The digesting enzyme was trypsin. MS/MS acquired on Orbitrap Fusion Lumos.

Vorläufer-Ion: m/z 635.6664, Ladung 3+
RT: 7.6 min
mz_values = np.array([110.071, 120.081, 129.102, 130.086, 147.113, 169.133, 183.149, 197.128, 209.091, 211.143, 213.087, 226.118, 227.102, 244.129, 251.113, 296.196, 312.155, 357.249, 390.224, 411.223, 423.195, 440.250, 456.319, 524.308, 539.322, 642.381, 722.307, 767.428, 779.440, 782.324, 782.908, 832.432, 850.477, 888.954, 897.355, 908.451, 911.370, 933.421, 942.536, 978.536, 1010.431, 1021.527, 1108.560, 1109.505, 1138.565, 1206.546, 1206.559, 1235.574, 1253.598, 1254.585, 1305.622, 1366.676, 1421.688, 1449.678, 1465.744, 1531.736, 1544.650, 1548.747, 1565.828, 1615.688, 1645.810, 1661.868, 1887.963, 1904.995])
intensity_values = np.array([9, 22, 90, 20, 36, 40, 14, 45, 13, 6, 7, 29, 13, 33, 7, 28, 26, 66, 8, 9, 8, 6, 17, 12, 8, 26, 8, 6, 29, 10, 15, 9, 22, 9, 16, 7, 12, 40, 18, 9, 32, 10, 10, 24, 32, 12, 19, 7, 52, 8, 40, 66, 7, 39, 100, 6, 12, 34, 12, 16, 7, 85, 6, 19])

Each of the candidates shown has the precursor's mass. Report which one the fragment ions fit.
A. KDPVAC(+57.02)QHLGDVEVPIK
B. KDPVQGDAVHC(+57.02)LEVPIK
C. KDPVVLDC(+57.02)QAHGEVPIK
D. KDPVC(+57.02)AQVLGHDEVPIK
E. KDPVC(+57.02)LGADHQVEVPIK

KDPVVLDC(+57.02)QAHGEVPIK, listed as C.

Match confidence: very high
Labelled peaks:
110.071,Imm-H
129.102,y1-H2O+
130.086,y1-NH3+
147.113,y1+
169.133,internal PV-CO
183.149,internal PI-CO
197.128,internal PV
211.143,internal PI
213.087,internal DP
226.118,b2-H2O+
227.102,b2-NH3+
244.129,b2+
296.196,internal PVV
312.155,internal DPV
357.249,y3+
390.224,y7++
411.223,internal DPVV
423.195,internal HGEV
440.250,b4+
456.319,y4+
524.308,internal PVVLD
539.322,b5+
642.381,y6+
767.428,b7+
779.440,y7+
782.908,y14++
850.477,y8+
888.954,y16++
978.536,y9+
1138.565,y10+
1235.574,y11-H2O+
1253.598,y11+
1366.676,y12+
1421.688,a13+
1449.678,b13+
1465.744,y13+
1548.747,b14+
1645.810,b15+
1661.868,y15+
1904.995,prec+